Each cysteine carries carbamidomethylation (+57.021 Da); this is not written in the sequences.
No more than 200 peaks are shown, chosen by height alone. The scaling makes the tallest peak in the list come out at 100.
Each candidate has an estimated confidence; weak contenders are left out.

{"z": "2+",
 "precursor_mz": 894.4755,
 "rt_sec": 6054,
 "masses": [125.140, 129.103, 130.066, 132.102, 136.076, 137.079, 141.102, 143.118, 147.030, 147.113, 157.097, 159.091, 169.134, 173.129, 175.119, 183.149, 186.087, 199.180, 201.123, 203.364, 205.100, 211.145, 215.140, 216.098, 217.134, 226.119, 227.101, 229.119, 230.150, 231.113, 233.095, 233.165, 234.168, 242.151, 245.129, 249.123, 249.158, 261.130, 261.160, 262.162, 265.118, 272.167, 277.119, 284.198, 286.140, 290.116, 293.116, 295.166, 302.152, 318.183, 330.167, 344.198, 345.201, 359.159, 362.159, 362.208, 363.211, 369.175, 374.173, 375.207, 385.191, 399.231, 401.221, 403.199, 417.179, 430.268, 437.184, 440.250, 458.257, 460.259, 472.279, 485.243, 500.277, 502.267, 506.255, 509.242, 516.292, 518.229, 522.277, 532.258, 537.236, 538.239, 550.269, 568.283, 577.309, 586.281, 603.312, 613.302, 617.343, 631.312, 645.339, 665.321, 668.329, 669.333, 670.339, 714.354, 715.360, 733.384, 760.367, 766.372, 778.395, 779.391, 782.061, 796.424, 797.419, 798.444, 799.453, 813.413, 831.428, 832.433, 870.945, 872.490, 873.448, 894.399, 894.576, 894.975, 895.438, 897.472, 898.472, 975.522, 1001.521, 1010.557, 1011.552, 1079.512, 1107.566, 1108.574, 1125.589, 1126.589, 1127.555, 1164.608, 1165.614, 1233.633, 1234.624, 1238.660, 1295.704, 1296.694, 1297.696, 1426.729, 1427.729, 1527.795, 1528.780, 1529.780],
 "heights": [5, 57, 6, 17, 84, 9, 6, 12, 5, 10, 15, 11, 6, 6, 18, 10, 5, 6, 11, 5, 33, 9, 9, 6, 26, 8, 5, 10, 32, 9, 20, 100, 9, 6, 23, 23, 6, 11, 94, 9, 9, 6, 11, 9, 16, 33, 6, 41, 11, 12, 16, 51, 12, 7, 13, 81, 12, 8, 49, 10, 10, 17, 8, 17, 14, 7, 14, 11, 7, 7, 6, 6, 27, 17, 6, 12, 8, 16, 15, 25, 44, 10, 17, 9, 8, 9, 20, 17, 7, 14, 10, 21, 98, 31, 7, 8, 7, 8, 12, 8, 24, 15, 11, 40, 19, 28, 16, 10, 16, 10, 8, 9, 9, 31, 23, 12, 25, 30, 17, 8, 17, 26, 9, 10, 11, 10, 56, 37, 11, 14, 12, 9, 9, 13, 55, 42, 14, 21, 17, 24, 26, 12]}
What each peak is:
y1: 132.102
Imm-Y: 136.076
Imm-Y iso1: 137.079
int ID-CO: 201.123
int TM-CO: 205.100
int LT: 215.140
int PF-CO: 217.134
int ID: 229.119
int TK: 230.150
int FT-H2O: 231.113
int TM: 233.095
a2: 233.165
a2 iso1: 234.168
int PF: 245.129
int FT: 249.123
b2: 261.160
b2 iso1: 262.162
int EY-CO: 265.118
int FE: 277.119
int GID: 286.140
int TMG: 290.116
int EY: 293.116
y2: 295.166
int MGI: 302.152
int DLT: 330.167
b3-H2O: 344.198
b3-H2O iso1: 345.201
b3: 362.208
b3 iso1: 363.211
int PFE: 374.173
int TMGI: 403.199
int MGID: 417.179
int FTMG: 437.184
int KPFE: 502.267
a5: 522.277
b5-H2O: 532.258
int PFEY: 537.236
int PFEY iso1: 538.239
b5: 550.269
b6-H2O: 645.339
y5: 668.329
y5 iso1: 669.333
y5 iso2: 670.339
b7-H2O: 760.367
y6: 796.424
b8-H2O: 873.448
y7: 897.472
y7 iso1: 898.472
y8: 1010.557
y8 iso1: 1011.552
y9-H2O: 1107.566
y9-H2O iso1: 1108.574
y9: 1125.589
y9 iso1: 1126.589
y10: 1238.660
y11: 1295.704
y12: 1426.729
y12 iso1: 1427.729
y13: 1527.795
Proposed peptide: IFTMGIDLTKPFEYL - 0.99
Modified residues: none
Theoretical neutral mass: 1786.9215 Da
Intensity explained: 60%
Organism: Homo sapiens

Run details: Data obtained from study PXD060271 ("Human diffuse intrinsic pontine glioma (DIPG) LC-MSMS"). Organism: Homo sapiens. Conditions of this sample: material: cells; extract: anti-Flag immunoprecipitation. The peptides come from proteins digested with trypsin. Fragmentation by HCD; spectra measured on Q Exactive HF.